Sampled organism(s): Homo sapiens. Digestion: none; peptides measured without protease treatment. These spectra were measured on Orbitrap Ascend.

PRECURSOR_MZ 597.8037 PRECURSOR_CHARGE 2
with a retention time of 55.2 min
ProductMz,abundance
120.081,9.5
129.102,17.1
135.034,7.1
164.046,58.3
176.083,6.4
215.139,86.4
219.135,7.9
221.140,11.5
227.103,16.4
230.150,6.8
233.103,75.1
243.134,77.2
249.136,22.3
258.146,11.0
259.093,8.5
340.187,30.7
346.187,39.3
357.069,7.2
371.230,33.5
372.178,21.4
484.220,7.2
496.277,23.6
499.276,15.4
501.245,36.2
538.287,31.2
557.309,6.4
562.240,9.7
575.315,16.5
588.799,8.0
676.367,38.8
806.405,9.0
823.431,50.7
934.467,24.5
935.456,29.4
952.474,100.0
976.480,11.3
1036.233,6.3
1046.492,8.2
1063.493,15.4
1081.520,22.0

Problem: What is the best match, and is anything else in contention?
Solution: IEEFTKNNSL (confident, 99%)

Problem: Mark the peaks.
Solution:
- 120.081: immonium F
- 215.139: a2
- 219.135: y2
- 230.150: TK internal
- 243.134: b2
- 259.093: EE internal
- 372.178: b3
- 557.309: y5-H2O
- 575.315: y5
- 588.799: prec-H2O²⁺
- 676.367: y6
- 806.405: y7-NH3
- 823.431: y7
- 934.467: y8-H2O
- 935.456: y8-NH3
- 952.474: y8
- 976.480: b8
- 1046.492: b9-NH3
- 1063.493: b9
- 1081.520: y9

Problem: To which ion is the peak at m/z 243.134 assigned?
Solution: That's b2 at m/z 243.134, in other words the first 2 residues (IE), charge 1+.

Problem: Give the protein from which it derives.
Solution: NADH-ubiquinone oxidoreductase chain 2 (MT-ND2, P03891), residues 267 to 276.

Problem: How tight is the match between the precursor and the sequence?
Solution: Calculation gives m/z 597.8037, hence an error of 0.0 ppm.